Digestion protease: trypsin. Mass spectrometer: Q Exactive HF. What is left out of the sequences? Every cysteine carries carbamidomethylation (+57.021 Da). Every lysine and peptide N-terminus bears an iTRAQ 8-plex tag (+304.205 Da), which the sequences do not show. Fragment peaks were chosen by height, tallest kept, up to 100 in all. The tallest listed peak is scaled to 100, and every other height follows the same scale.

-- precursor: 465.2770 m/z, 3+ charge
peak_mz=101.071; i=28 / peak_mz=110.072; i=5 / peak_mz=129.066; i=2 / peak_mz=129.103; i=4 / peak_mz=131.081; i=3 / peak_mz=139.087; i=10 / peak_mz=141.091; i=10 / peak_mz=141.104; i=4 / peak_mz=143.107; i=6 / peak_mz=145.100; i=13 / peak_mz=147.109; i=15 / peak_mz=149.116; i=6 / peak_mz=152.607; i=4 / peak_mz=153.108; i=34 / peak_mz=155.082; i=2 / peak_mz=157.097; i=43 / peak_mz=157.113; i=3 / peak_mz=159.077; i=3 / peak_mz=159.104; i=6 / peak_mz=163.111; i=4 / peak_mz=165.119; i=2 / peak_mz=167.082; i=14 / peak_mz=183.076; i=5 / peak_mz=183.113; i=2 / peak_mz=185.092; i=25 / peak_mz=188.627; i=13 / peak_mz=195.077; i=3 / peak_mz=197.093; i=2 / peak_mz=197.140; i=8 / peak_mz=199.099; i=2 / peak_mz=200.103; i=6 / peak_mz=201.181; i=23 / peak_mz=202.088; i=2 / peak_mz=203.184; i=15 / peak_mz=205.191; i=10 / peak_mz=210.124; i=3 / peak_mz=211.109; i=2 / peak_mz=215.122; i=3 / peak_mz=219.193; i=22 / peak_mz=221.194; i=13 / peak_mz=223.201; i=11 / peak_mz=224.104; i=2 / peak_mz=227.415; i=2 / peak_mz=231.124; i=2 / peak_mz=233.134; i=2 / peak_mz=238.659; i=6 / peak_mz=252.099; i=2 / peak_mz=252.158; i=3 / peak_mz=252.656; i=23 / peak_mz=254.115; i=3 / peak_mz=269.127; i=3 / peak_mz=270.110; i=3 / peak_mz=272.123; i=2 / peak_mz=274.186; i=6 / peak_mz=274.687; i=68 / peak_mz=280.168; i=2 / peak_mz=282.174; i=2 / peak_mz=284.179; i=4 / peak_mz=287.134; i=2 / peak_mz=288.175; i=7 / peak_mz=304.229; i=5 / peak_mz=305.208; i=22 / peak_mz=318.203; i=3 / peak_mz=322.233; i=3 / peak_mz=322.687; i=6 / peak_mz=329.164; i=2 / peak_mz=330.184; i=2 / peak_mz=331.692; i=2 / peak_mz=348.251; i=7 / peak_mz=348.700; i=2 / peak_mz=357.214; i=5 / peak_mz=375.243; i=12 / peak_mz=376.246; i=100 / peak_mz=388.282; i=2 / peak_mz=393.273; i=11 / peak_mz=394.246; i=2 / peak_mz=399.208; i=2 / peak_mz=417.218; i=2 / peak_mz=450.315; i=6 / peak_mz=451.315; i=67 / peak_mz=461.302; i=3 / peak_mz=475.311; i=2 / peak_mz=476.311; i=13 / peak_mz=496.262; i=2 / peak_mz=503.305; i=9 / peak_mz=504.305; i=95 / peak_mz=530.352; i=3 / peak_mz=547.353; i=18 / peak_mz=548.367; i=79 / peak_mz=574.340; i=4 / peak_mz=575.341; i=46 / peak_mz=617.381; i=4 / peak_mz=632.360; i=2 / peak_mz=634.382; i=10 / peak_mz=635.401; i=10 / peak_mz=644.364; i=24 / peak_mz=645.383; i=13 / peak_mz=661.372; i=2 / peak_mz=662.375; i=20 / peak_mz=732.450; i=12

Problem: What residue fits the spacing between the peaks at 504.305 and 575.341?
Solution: Between the peaks lies a gap of 71.036, matching alanine (A), for which the residue mass is 71.037.

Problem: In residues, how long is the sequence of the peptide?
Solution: A total of 8 residues.

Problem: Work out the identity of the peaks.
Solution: b1 (376.246), b2 (504.305), y2 (548.367), y2^2 (274.687), y1 (451.315), b3 (575.341), int SP-CO (157.097), Q immonium (101.071), int SP (185.092), b4-H2O (644.364), tag ion (305.208), b4 (662.375), int SP-H2O (167.082), a2 (476.311), y4 (732.450), a4 (634.382), y3 (635.401), a1 (348.251), int QA (200.103), y3^2 (318.203), int AS-CO (131.081), int AS (159.077), int SPS (272.123), int QAS (287.134)

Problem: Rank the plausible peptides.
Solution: AQASPSPK, probability 99%

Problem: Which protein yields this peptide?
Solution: ATP synthase subunit beta (ATP5F1B, A0A8C2SEU8), residues 103 to 110.

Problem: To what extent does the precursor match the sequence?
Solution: The mass error is -6.8 ppm, as the calculated m/z is 465.2802.

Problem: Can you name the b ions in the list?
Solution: b1, b2, b3 and b4.